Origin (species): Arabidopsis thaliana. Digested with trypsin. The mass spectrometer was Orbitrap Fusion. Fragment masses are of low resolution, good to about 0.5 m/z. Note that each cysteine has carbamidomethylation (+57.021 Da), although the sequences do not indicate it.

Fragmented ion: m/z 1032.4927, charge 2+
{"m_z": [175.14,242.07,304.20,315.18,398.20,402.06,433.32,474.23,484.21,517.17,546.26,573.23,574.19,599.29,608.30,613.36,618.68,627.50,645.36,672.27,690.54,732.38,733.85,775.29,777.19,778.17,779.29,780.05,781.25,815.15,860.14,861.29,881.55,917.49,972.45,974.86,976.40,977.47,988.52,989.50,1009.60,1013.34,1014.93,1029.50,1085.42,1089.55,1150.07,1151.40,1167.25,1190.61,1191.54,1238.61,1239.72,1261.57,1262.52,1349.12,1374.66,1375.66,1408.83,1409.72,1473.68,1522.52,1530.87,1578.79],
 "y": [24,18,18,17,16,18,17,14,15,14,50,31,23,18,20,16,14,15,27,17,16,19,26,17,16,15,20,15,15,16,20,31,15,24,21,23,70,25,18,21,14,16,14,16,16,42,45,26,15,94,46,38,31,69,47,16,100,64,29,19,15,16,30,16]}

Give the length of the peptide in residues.
18 residues long.

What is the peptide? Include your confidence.
EFEQGVLATIDEADIEER, high

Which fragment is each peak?
y12 1374.66, y10 1190.61, y8 976.40, y11 1261.57, y12 M+1 1375.66, y4 546.26, y11 M+1 1262.52, y10 M+1 1191.54, y9 1089.55, y7 861.29, b5-H2O 573.23, y14 1530.87, y8 M+1 977.47, y1 175.14, y6 732.38, y2 304.20, b6-H2O 672.27, y3 433.32, a7 775.29, y13 1473.68, b4-NH3 517.17

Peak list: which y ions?
y1, y2, y3, y4, y6, y7, y8, y9, y10, y11, y12, y13 and y14.

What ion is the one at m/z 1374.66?
Peak at m/z 1374.66, assigned y12: the last 12 residues (LATIDEADIEER), charge 1+.